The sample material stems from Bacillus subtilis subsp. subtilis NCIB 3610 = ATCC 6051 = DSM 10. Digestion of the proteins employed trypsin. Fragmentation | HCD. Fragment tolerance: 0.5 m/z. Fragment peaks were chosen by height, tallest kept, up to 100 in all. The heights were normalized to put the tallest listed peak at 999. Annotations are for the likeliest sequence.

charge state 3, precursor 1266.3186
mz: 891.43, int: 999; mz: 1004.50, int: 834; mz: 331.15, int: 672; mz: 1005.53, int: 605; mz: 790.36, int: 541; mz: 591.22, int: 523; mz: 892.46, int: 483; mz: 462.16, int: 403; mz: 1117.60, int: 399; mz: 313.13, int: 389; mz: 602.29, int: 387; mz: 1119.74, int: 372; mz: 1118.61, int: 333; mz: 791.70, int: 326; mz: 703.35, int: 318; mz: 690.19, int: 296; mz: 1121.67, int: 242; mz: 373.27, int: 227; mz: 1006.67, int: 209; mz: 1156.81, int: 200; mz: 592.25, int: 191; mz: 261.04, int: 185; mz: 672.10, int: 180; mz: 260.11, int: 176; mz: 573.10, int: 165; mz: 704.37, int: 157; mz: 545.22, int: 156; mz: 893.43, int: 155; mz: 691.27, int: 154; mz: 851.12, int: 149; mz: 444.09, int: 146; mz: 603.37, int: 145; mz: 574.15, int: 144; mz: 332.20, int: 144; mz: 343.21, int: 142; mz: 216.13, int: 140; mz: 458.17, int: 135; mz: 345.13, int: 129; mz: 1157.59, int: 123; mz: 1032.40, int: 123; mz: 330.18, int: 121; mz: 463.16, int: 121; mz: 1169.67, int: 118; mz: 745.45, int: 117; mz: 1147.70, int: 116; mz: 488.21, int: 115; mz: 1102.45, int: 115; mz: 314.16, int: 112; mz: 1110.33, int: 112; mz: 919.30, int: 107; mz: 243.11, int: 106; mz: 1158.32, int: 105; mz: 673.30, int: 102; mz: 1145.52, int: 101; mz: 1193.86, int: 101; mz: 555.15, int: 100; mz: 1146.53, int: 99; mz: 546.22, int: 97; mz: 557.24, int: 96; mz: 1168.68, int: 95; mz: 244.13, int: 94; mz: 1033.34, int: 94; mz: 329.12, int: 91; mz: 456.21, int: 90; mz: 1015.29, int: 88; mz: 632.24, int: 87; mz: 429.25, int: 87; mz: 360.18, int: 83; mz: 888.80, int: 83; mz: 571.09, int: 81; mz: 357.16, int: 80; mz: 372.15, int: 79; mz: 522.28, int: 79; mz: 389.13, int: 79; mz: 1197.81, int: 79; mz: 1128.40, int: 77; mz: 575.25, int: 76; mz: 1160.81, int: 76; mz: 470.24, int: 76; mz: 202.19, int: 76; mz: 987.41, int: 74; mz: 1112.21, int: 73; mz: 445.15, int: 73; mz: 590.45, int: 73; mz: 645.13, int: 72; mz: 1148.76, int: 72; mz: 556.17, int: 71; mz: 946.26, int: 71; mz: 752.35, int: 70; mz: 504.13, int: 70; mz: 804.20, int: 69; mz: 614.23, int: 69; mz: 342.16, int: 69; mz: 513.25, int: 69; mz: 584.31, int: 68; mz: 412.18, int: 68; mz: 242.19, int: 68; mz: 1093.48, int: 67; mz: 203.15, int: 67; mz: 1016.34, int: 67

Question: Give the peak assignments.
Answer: y2 +LK at 260.11 | y3 +L at 373.27 | y4 +D at 488.21 | y5 +G at 545.22 | y6 +G at 602.29 | y7 +T at 703.35 | y8 +S at 790.36 | y9 +T at 891.43 | y10 +I at 1004.50 | y11 +I at 1117.60 | y22 2+ at 1156.81 | b3 +DSQ at 331.15 | b4 +M at 462.16 | b5 +E at 591.22 | b6 +V at 690.19 | b7 +N at 804.20 | b8 +D at 919.30 | b9 +L at 1032.40 | b10 +L at 1145.52 | b21 2+ at 1168.68 | y2-H2O at 242.19 | y2-NH3 at 243.11 | y4-H2O at 470.24 | y6-H2O at 584.31 | y10-NH3 at 987.41 | b3-H2O at 313.13 | b4-H2O at 444.09 | b10-NH3 at 1128.40 | b4 isotope at 463.16 | b5 isotope at 592.25 | y6 isotope at 603.37 | b6 isotope at 691.27 | y7 isotope at 704.37 | y9 isotope at 892.46 | y10 isotope at 1005.53 | b9 isotope at 1033.34 | y11 isotope at 1118.61

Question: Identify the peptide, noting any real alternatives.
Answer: DSQMEVNDLLQLVAHTISNQVTNEIITSTGGDLLK 99%

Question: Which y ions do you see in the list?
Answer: y2, y3, y4, y5, y6, y7, y8, y9, y10, y11 and y22.